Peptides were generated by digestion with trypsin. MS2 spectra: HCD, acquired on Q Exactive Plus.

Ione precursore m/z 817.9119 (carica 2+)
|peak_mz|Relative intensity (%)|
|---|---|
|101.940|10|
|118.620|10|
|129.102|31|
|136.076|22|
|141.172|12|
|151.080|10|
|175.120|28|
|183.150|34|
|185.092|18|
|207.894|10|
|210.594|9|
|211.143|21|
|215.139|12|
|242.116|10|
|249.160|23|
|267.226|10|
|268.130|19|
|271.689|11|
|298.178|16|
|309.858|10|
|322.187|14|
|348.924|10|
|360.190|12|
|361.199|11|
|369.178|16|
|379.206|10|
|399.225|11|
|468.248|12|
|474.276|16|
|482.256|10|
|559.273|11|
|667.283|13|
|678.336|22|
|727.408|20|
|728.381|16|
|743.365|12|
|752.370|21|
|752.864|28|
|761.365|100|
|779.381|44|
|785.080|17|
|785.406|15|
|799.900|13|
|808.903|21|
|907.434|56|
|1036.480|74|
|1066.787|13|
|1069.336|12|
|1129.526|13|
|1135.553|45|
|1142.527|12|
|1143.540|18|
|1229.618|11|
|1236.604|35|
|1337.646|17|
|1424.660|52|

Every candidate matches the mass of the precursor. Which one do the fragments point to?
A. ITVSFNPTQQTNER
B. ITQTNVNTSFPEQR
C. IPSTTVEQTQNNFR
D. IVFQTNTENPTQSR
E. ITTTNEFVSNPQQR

Choice C, IPSTTVEQTQNNFR.

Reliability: near certain, 99%
Fragment matches:
y1 175.120
y2 322.187
y5 678.336
y6 779.381
y7 907.434
y8 1036.480
y9 1135.553
y10 1236.604
y11 1337.646
y12 1424.660
y13^2+ 761.365
b2 211.143
b3 298.178
b4 399.225
b7 728.381
y9-H2O^2+ 559.273
y13-H2O^2+ 752.370
y13-NH3^2+ 752.864
b5-H2O 482.256
a2 183.150
parent-H2O^2+ 808.903
internal PS 185.092